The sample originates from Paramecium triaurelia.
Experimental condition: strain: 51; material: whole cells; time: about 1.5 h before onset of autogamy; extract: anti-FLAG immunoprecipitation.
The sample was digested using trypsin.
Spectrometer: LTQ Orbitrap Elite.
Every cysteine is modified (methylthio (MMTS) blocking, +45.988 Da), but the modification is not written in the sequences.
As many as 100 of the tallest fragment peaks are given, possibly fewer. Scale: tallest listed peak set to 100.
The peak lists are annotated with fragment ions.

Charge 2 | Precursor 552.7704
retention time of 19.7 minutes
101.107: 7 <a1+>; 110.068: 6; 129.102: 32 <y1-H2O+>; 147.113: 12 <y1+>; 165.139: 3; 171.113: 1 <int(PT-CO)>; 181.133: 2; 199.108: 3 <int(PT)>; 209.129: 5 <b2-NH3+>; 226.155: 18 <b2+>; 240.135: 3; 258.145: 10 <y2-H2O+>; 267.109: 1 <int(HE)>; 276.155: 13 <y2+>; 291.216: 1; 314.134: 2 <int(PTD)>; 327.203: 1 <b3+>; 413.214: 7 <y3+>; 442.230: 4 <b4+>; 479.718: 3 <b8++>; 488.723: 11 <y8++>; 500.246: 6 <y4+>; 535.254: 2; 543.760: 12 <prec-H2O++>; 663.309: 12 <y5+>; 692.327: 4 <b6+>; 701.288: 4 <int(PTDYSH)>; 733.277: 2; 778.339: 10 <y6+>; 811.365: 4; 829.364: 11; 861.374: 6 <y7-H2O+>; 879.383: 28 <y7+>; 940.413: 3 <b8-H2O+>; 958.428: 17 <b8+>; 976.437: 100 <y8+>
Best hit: KPTDYSHEK - very strong
Molecular formula: C48H73N13O17 | Calculated monoisotopic mass: 1103.5247 Da | Error: +1.4 ppm | Intensity explained: 91%